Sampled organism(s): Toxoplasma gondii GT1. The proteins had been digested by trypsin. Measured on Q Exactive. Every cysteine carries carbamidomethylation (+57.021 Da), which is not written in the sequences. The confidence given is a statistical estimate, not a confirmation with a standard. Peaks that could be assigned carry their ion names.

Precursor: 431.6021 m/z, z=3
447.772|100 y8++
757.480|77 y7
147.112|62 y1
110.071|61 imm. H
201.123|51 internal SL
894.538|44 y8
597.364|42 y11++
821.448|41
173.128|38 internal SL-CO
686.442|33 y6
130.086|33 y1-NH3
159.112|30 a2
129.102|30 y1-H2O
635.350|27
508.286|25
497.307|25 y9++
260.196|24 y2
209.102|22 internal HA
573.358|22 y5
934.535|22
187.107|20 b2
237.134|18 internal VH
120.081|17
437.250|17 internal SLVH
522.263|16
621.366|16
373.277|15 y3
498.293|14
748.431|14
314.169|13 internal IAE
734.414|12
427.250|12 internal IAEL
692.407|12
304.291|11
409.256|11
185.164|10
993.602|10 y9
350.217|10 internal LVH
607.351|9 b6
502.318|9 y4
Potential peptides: {"VSLVHAIAELIK": "99%"}
PTMs: none; Precursor error: -1.5 ppm; Share of listed intensity explained: 77%; Bond coverage: 11 of 11; Protein match: Proteasome non-ATPase 26S subunit (TGGT1_306910, S7USY0); Protein positions: 286-297; Neutral mass: 1291.784 Da; Residues the ladder does not order: none